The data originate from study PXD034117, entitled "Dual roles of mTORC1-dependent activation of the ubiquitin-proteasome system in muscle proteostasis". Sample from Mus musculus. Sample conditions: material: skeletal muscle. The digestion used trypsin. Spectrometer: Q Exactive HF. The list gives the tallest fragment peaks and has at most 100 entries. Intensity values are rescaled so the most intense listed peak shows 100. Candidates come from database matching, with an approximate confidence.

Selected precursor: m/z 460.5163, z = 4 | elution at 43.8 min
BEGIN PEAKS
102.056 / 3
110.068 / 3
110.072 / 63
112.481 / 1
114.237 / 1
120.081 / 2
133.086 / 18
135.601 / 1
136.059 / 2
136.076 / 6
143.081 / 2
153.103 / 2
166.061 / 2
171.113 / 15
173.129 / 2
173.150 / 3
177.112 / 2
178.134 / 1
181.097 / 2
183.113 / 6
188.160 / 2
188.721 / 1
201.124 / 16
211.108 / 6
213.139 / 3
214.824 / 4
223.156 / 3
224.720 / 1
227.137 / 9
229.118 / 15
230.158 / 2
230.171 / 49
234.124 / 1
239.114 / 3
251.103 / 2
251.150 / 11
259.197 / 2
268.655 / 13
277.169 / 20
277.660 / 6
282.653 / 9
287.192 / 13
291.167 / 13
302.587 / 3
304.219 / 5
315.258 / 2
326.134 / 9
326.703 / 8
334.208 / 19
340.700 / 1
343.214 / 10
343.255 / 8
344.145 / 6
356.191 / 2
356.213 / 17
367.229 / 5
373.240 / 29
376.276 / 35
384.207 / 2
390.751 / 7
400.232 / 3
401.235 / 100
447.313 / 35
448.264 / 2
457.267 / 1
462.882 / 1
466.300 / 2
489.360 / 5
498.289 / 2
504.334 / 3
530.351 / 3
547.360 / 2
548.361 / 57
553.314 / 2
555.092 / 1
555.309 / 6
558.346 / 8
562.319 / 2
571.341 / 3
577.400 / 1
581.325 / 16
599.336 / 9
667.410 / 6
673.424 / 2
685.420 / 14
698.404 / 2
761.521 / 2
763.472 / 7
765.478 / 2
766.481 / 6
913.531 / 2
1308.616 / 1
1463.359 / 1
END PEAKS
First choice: [+229.1629]-GNPTVEVDLHTAK[+229.1629] - 0.99
Modified residues: a TMT 6/10/11-plex tag on the N-terminus and a TMT 6/10/11-plex tag on K13
Chemical formula: C75[13C]8H137N19[15N]2O25
Monoisotopic mass: 1838.0304 Da
Precursor error: +3.1 ppm
Backbone bonds with an ion: 10 of 12
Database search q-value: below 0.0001
Protein: Beta-enolase (Eno3, P21550)
Organism: Mus musculus
Neutral mass: 1838.036 Da
Stretches of unproven order: E6-V7, D8-L9
Marked peaks:
102.06	E immonium
110.07	H immonium
173.13	int(TV-CO)
183.11	int(TV-H2O)
201.12	int(TV)
211.11	int(VE-H2O)
223.16	int(LH-CO)
229.12	int(VE)
230.17	tag ion
239.11	int(HT)
251.15	int(LH)
259.20	a1
287.19	b1
326.13	int(EVD-H2O)
334.21	y4-H2O 2+
343.21	y4 2+
344.15	int(EVD)
373.24	a2
376.28	y1
384.21	b2-NH3
390.75	y5-H2O 2+
401.24	b2
447.31	y2
448.26	y6-H2O 2+
457.27	y6 2+
498.29	b3
530.35	y3-H2O
548.36	y3
562.32	y8-H2O 2+
571.34	a4
581.33	b4-H2O
599.34	b4
667.41	y4-H2O
685.42	y4
698.40	b5
913.53	y6